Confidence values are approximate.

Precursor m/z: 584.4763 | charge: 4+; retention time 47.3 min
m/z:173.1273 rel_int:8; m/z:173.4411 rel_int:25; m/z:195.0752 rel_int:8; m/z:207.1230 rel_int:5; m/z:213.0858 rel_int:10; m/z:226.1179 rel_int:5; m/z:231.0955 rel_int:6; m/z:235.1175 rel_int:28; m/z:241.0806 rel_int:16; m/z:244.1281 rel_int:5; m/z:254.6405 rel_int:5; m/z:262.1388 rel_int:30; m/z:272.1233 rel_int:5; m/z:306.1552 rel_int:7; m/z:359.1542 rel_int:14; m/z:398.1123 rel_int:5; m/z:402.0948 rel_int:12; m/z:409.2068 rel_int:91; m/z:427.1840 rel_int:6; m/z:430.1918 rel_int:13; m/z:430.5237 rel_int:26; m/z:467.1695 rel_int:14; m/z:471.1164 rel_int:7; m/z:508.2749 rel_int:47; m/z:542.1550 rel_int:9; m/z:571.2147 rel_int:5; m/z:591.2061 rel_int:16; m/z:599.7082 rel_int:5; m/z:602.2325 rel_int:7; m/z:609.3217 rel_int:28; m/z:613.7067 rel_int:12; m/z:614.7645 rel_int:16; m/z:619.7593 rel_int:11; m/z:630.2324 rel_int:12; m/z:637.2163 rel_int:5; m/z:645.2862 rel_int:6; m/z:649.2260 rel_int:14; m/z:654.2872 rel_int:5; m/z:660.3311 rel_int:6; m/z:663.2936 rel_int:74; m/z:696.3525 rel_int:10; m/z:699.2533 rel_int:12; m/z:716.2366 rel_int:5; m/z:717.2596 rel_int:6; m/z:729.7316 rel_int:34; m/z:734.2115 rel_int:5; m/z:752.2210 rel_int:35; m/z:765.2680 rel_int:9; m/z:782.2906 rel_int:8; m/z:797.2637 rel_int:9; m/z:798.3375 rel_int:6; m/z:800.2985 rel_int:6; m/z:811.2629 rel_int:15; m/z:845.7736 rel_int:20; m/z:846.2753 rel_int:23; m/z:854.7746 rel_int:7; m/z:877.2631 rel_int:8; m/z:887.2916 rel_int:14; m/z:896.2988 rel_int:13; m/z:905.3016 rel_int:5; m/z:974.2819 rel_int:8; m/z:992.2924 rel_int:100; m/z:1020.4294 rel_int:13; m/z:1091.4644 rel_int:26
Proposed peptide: EEC[+58.0055]C[+58.0055]AKDDPHAC[+58.0055]YSTVFDK
Estimated probability: 0.99
Modified residues: carboxymethylation on C3, carboxymethylation on C4 and carboxymethylation on C12
Elemental formula: C96H139N23O39S3
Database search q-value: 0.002
Protein's organism: Bos taurus
Neutral mass: 2333.876 Da
Residues the ladder does not order: E1-D8, C12-Y13, D18-K19
Ion assignments: b8-H2O 992.2924 | y3 409.2068 | y11^2+ 663.2936 | y4 508.2749 | b12-H2O^2+ 729.7316 | y2 262.1388 | internal-PH 235.1175 | y5 609.3217 | y9 1091.4644 | y10^2+ 614.7645 | b2-H2O 241.0806 | b13-H2O^2+ 811.2629 | internal-PHAC[+58.0055] 467.1695 | internal-KDD 359.1542 | b11-H2O^2+ 649.2260 | y8 1020.4294 | internal-AKDD 430.1918 | internal-PHAC[+58.0055]Y 630.2324 | b10-H2O^2+ 613.7067 | b3-H2O 402.0948 | internal-DP 213.0858 | y6 696.3525 | b7-H2O 877.2631 | b14-H2O^2+ 854.7746 | internal-PHA 306.1552 | a2 231.0955 | internal-PHAC[+58.0055]YS 717.2596 | y4^2+ 254.6405 | b15-H2O^2+ 905.3016 | y11-H2O^2+ 654.2872 | y2-H2O 244.1281 | internal-PH-CO 207.1230

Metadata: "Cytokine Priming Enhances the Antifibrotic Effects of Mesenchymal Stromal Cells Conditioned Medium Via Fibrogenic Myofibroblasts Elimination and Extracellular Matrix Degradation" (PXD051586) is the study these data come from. Biological source: Homo sapiens. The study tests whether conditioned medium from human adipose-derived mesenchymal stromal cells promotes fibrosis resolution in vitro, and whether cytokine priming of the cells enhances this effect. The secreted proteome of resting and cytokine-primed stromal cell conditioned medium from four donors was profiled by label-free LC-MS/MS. Experimental condition: strain: adipose-derived mesenchymal stromal cells; material: conditioned medium; treatment: none (resting); extract: proteins retained on 3 kDa filter. The peptides come from proteins digested with trypsin. The spectra were recorded on Orbitrap Fusion.